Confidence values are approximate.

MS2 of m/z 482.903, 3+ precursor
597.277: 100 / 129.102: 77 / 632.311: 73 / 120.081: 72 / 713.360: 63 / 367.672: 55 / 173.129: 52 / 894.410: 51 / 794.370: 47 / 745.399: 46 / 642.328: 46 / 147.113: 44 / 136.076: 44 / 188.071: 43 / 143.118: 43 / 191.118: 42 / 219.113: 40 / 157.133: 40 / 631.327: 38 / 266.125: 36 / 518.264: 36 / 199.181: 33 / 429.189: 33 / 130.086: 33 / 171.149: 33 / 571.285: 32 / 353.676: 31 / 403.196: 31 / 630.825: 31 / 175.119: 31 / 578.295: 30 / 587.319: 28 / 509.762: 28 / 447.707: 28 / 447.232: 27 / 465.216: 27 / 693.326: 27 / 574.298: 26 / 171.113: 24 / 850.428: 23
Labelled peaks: 120.081 = F immonium, 129.102 = y1-H2O, 130.086 = y1-NH3, 136.076 = Y immonium, 147.113 = y1, 266.125 = b2, 367.672 = b6(2+), 403.196 = b7(2+), 429.189 = b3, 509.762 = y10(2+), 571.285 = y5, 597.277 = b5, 642.328 = y6, 713.360 = y7, 850.428 = y8
Top candidate: HQYPAHAAFGGYK
Conf.: confident
PTMs: none; Theoretical neutral mass: 1445.6840 Da; Explained intensity: 44%; Precursor neutral mass: 1445.687 Da

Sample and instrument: The proteins underwent trypsin digestion. Instrument used: Q Exactive. Fragmentation used: HCD.